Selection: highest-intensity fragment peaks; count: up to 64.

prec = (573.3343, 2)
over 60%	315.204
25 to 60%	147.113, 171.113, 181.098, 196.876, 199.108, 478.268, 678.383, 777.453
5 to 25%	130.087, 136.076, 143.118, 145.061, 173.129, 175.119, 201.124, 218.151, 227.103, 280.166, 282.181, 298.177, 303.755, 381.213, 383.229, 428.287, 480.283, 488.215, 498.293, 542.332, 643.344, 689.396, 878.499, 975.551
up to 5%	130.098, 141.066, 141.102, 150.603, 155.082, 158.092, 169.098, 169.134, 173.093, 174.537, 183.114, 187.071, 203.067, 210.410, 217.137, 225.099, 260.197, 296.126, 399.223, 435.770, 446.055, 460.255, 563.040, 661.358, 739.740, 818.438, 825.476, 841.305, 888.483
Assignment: VAPTVTVYPAK [0.99]
Theoretical neutral mass: 1144.6492 Da; Precursor mass error: +4.2 ppm; Matched intensity: 66%; Cleavages seen: 8 of 10; Order not shown by the fragments: V1-A2, T6-V7
Assignments: 130.09 (y1-NH3) | 136.08 (Y immonium) | 141.10 (int AP-CO) | 143.12 (a2) | 147.11 (y1) | 169.10 (int AP) | 171.11 (b2) | 181.10 (int PT-H2O) | 199.11 (int PT) | 201.12 (y2-NH3) | 218.15 (y2) | 298.18 (y3-NH3) | 315.20 (y3) | 399.22 (int PTVT) | 460.26 (y4-H2O) | 478.27 (y4) | 498.29 (int PTVTV) | 661.36 (y6-NH3) | 678.38 (y6) | 777.45 (y7) | 878.50 (y8) | 975.55 (y9)

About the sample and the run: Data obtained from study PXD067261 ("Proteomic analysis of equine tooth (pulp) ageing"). The specimen is from Equus caballus. Sample conditions: material: dental pulp of cheek tooth; extract: guanidine hydrochloride extract. Proteolysis was carried out with trypsin. Acquisition instrument: Q Exactive HF.